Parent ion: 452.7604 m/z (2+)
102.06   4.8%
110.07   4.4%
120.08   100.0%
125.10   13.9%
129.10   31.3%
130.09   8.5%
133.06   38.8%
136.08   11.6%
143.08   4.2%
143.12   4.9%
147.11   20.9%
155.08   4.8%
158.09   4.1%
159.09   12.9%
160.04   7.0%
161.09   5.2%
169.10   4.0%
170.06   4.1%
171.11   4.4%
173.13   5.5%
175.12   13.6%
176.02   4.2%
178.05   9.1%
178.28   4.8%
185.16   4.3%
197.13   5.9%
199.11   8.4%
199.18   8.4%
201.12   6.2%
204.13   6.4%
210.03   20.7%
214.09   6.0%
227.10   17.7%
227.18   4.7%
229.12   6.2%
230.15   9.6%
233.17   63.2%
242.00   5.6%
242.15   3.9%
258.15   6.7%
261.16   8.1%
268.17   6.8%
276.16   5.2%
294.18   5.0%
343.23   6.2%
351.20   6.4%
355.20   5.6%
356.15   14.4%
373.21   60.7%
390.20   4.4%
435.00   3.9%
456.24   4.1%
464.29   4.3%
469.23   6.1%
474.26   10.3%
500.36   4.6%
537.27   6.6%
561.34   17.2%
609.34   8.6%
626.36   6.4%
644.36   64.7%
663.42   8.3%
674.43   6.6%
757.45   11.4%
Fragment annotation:
m/z 147.11: y1 +K
m/z 276.16: y2 +E
m/z 373.21: y3 +P
m/z 474.26: y4 +T
m/z 644.36: y6 +GL
m/z 757.45: y7 +L
m/z 261.16: b2 +FL
m/z 129.10: y1-H2O
m/z 130.09: y1-NH3
m/z 258.15: y2-H2O
m/z 355.20: y3-H2O
m/z 456.24: y4-H2O
m/z 229.12: y4-NH3^2
m/z 626.36: y6-H2O
m/z 233.17: a2
m/z 143.12: internal LG-CO
m/z 171.11: internal LG
m/z 199.11: internal TP
m/z 227.10: internal PE
m/z 102.06: imm E
m/z 120.08: imm F
Call: FLGLTPEK
Confidence: high
Theoretical neutral mass: 903.5066 Da; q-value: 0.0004; Protein's organism: Homo sapiens; Stretches of unproven order: G3-L4

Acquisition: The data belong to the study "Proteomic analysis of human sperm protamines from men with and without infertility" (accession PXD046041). Sample species: Homo sapiens. Experimental condition: material: sperm; extract: acid-extracted protamines, gel bands of protamine 1 and 2. The proteins underwent trypsin digestion. Source instrument: Orbitrap Fusion Lumos.